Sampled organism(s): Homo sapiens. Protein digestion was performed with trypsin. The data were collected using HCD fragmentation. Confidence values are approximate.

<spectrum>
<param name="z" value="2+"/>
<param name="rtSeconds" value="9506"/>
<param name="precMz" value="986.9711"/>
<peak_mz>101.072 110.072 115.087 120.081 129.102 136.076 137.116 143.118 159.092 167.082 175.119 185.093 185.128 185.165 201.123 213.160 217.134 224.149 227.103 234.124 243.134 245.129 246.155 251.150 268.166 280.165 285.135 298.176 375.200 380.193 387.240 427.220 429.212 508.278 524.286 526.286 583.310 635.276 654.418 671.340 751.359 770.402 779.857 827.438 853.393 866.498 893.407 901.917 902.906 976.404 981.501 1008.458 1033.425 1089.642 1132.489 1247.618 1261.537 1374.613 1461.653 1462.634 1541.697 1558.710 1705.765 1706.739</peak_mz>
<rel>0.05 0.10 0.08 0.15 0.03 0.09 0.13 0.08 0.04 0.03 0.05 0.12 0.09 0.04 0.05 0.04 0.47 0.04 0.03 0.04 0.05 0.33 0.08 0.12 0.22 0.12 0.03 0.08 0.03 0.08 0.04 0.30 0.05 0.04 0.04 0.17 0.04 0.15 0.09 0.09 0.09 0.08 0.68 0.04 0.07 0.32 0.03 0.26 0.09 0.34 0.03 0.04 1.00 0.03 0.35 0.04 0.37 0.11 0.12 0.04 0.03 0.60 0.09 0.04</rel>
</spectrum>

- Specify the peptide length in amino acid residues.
  Residues: 18.

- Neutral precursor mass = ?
  In daltons, 1971.928, from (m/z − 1.00728) × 2.

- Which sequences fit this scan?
  GIPFPSIEVGPEDMEEAR, confident, 99%

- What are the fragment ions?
  120.08 [imm. F], 143.12 [a2], 167.08 [internal PS-18], 175.12 [y1], 185.09 [internal PS], 201.12 [internal SI], 217.13 [internal PF-28], 227.10 [internal PE], 243.13 [internal IE], 245.13 [internal PF], 246.16 [y2], 268.17 [b3], 280.17 [internal PSI-18], 298.18 [internal PSI], 375.20 [y3], 427.22 [internal PSIE], 429.21 [internal PFPS], 526.29 [internal PSIEV], 583.31 [internal PSIEVG], 635.28 [y5], 671.34 [internal PFPSIE], 779.86 [y14(2+)], 853.39 [y15(2+)], 893.41 [y16-17(2+)], 901.92 [y16(2+)], 976.40 [y8], 1033.43 [y9], 1132.49 [y10], 1261.54 [y11], 1374.61 [y12], 1461.65 [y13], 1541.70 [y14-17], 1558.71 [y14], 1705.77 [y15]

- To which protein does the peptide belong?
  Cytosolic phospholipase A2 zeta (PLA2G4F, Q68DD2), residues 727 to 744.

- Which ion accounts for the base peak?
  The peak at m/z 1033.425 is the ion y9, which here means the last 9 residues (GPEDMEEAR), charge 1+.